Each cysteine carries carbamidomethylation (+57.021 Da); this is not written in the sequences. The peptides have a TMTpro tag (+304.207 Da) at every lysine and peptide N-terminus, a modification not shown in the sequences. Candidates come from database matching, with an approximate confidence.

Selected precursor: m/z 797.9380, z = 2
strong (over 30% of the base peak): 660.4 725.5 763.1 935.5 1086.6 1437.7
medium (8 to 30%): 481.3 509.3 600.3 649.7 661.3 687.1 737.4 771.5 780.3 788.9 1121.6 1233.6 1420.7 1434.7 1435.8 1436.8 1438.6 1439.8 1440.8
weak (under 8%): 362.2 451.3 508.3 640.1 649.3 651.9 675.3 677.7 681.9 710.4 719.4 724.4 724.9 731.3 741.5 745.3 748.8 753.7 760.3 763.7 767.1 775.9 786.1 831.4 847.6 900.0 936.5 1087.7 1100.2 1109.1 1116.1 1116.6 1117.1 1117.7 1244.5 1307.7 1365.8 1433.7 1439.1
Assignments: [(362.2, "b(1)"), (481.3, "a(2)"), (509.3, "b(2)"), (660.4, "y(4)"), (661.3, "y(4) isotope"), (719.4, "b(4)"), (788.9, "parent-H2O 2+"), (935.5, "b(6)"), (936.5, "b(6) isotope"), (1086.6, "y(8)"), (1087.7, "y(8) isotope"), (1121.6, "b(7)"), (1233.6, "y(9)"), (1307.7, "b(8)"), (1420.7, "b(9)")]
Peptide call: GFPLTDWWLR, probability 99%
Mods: only the fixed ones
Elemental formula: C72[13C]7H112N16[15N]2O17
Explained intensity: 36%
Bonds covered: 7 of 9
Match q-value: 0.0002
Taxon: Streptomyces formicae
Precursor neutral mass: 1593.861 Da
Order not shown by the fragments: P3-L4, T5-D6

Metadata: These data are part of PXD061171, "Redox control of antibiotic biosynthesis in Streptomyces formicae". The sample is from Streptomyces formicae. Recorded for this sample: material: whole-cell biomass; medium: SFM agar; time: 5 days growth. The digestion used trypsin. Instrument and fragmentation method: Orbitrap Eclipse, CID. Fragment tolerance: 0.5 m/z.